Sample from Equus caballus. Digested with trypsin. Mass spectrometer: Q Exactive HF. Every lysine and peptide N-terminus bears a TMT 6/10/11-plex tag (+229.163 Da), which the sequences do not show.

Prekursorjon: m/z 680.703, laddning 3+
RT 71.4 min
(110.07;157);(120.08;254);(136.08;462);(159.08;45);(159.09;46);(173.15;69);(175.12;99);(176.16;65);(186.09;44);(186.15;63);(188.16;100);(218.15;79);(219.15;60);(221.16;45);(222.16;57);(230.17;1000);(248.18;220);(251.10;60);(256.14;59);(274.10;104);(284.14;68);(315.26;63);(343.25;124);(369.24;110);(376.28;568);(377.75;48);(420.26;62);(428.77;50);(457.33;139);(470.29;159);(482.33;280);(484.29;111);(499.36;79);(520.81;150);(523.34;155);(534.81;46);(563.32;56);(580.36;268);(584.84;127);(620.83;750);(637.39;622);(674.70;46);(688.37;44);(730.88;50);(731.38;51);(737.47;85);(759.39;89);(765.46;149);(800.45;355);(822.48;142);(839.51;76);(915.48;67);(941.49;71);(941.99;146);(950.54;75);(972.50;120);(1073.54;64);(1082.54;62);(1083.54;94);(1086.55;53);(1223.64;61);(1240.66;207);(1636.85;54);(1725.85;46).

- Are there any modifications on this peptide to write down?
  No, none.

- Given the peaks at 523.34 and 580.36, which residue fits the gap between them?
  The gap is 57.02, which matches glycine (G), residue mass 57.02.

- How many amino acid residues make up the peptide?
  The peptide has 14 residues.

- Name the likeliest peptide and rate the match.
  IRPWGQTGDYGGFK - 99%

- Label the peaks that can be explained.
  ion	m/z
immonium F	120.08
immonium Y	136.08
int. TG	159.08
immonium W	159.09
int. GQ	186.09
whole tag	230.17
int. PW-CO	256.14
int. TGD	274.10
int. PW	284.14
a1	315.26
b1	343.25
y1	376.28
b5++	420.26
b2-NH3	482.33
b6++	484.29
b2	499.36
y2	523.34
b7++	534.81
b8++	563.32
y3	580.36
b9++	620.83
y4	637.39
p-H2O+++	674.70
b11++	730.88
b11++ isotope	731.38
b12++	759.39
b4-NH3	765.46
y5	800.45
b5-NH3	822.48
b5	839.51
y6	915.48
b6-NH3	950.54
y7	972.50
y8	1073.54
b9-NH3	1223.64
b9	1240.66

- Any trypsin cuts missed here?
  Missed sites: 0.

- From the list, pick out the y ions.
  y1, y2, y3, y4, y5, y6, y7 and y8.

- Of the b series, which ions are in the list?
  b1, b2, b5, b6, b7, b8, b9, b11 and b12.

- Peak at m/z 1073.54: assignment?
  The ion at m/z 1073.54 is y8, corresponding to the last 8 residues (TGDYGGFK), charge 1+.